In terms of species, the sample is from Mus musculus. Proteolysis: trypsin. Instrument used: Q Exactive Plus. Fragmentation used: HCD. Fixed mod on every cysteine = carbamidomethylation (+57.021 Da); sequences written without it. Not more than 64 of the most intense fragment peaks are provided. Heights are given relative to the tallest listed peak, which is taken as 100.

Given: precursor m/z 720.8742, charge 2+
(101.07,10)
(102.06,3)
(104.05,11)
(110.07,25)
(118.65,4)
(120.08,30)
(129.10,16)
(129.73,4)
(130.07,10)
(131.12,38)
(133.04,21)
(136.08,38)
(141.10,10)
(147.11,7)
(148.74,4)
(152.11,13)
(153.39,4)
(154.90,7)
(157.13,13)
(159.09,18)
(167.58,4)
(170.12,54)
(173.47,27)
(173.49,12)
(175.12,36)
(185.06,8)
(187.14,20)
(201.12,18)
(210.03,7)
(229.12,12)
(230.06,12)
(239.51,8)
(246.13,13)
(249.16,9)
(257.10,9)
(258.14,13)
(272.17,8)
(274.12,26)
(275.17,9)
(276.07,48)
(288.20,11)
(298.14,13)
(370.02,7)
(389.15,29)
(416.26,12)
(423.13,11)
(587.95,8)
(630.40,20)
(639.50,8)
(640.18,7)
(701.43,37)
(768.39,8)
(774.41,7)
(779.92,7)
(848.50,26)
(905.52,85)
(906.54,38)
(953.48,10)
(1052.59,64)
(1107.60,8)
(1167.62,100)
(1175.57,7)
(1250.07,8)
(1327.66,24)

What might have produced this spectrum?
ICDFGFAK[+86.0368]QLR
Conf.: 0.90
Next best: none close

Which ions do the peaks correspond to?
y1+ +R: 175.12
y2+ +L: 288.20
y3+ +Q: 416.26
y4+ +K[+86.0368]: 630.40
y5+ +A: 701.43
y6+ +F: 848.50
y7+ +G: 905.52
y8+ +F: 1052.59
y9+ +D: 1167.62
y10+ +C: 1327.66
b2+ +IC: 274.12
b3+ +D: 389.15
a2+: 246.13
internal-CD: 276.07
internal-CDF: 423.13
Imm-Q: 101.07
Imm-F: 120.08
Imm-C(cam): 133.04

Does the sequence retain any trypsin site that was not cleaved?
There are none.